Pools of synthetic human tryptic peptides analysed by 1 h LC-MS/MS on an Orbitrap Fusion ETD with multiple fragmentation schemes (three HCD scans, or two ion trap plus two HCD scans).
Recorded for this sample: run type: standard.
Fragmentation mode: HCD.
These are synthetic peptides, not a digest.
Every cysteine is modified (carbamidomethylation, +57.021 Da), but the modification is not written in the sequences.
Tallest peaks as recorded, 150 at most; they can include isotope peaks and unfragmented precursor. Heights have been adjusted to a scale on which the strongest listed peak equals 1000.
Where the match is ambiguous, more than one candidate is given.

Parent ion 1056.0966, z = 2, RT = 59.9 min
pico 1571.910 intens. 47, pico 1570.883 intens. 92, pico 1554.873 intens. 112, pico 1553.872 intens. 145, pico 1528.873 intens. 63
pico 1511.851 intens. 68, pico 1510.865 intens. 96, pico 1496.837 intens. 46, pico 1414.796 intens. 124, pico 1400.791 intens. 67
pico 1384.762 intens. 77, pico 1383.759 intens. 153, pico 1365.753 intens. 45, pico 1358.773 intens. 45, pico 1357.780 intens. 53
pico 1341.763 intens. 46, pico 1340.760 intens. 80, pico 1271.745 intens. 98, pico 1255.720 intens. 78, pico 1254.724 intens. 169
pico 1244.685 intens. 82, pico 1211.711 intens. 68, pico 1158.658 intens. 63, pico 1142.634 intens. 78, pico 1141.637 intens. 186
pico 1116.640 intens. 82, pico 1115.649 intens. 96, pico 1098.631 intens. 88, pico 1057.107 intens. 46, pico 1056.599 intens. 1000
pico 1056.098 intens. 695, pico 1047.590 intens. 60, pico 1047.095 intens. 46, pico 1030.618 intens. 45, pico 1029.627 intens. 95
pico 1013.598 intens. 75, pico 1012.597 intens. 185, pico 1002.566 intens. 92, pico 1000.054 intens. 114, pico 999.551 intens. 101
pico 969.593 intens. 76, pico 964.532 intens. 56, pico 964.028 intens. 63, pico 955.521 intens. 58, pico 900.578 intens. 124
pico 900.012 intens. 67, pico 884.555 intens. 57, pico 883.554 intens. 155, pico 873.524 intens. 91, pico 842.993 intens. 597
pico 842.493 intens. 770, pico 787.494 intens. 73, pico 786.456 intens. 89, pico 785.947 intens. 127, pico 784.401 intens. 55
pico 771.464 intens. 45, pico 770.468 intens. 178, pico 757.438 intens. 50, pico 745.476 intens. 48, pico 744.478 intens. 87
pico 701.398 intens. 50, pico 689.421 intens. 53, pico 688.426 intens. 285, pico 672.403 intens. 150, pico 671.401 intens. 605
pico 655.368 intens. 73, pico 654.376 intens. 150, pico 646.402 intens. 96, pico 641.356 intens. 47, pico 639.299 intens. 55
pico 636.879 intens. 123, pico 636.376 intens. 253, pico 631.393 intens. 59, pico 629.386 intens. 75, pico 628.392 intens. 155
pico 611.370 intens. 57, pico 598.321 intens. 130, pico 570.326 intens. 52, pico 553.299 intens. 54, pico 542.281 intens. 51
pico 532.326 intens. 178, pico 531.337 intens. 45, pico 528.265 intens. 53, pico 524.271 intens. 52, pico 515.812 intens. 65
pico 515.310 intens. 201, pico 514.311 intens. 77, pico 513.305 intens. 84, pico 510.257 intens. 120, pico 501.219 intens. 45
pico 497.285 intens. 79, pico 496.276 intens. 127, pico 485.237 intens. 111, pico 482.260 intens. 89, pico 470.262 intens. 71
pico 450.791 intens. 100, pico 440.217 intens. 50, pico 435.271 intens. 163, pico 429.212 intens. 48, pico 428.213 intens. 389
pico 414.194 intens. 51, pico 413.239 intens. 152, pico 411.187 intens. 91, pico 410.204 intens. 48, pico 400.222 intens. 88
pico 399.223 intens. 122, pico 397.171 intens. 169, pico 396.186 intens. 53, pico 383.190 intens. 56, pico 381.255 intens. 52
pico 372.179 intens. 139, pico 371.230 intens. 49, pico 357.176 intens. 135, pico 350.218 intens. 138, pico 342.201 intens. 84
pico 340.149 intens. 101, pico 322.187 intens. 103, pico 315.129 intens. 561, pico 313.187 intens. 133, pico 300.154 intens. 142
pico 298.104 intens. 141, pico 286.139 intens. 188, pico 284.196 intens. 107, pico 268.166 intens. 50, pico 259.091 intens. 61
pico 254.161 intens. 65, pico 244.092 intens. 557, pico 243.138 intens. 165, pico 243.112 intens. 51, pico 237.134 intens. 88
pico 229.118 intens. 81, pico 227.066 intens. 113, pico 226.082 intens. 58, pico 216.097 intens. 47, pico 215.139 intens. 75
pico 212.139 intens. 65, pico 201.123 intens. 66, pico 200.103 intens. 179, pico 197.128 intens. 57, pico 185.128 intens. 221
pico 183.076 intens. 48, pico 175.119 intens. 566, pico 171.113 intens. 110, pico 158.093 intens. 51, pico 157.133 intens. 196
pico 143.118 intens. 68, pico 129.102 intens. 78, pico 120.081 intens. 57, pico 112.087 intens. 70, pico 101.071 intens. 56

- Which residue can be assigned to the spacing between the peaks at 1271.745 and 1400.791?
  Between the peaks lies a gap of 129.046, matching glutamate (E), for which the residue mass is 129.043.

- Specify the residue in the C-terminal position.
  Arginine (R).

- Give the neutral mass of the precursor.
  Multiplying (m/z − 1.00728) by 2 gives a neutral mass of 2110.179 Da.

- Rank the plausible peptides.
  IAQDLGLELEELVPRLFR 99%

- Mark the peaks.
  imm(Q) = 101.071, imm(R-NH3) = 112.087, imm(F) = 120.081, int LG-CO = 143.118, a2 = 157.133, y1-NH3 = 158.093, int LG = 171.113, y1 = 175.119, b2 = 185.128, int VP = 197.128, int AQ = 200.103, int DL-CO = 201.123, int QD-CO = 216.097, int DL = 229.118, int QD = 244.092, int PR = 254.161, int EE = 259.091, int LGL = 284.196, int DLG = 286.139, int GLE = 300.154, b3 = 313.187, int AQD = 315.129, y2 = 322.187, int ELV = 342.201, int QDL = 357.176, int ELE = 372.179, int DLGL = 399.223, a4 = 400.222, b4-H2O = 410.204, b4-NH3 = 411.187, int LGLE = 413.239, b4 = 428.213, y3 = 435.271, int ELEE = 501.219, int PRLF = 514.311, b5-NH3 = 524.271, a6 = 570.326, b6 = 598.321, y10++ = 636.376, y10++ isotope = 636.879, y5-NH3 = 671.401, y5-NH3 isotope = 672.403, y5 = 688.426, y12++ = 757.438, y6-NH3 = 770.468, y13++ = 785.947, y13++ isotope = 786.456, y6 = 787.494, y14++ = 842.493, y14++ isotope = 842.993, y7-NH3 = 883.554, y7-NH3 isotope = 884.555, y15++ = 900.012, y7 = 900.578, y16-NH3++ = 955.521, y16++ = 964.028, y16++ isotope = 964.532, y17++ = 999.551, y17++ isotope = 1000.054, y8-NH3 = 1012.597, y8-NH3 isotope = 1013.598, y8 = 1029.627, parent-H2O++ = 1047.095, parent-H2O++ isotope = 1047.590, parent++ = 1056.098, parent++ isotope = 1056.599, parent++ 2nd isotope = 1057.107, y9-NH3 = 1141.637, y9-NH3 isotope = 1142.634, y9 = 1158.658, y10-NH3 = 1254.724, y10-NH3 isotope = 1255.720, y10 = 1271.745, y11-NH3 = 1383.759, y11-NH3 isotope = 1384.762, y11 = 1400.791, y12-NH3 = 1496.837, y13-NH3 = 1553.872, y13-NH3 isotope = 1554.873, y13 = 1570.883

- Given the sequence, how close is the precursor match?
  The error is 0.0 ppm relative to the theoretical m/z of 1056.0966.

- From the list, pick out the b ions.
  b2, b3, b4 and b6.

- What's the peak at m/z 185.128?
  m/z 185.128 is identified as b2, representing the first 2 residues (IA), charge 1+.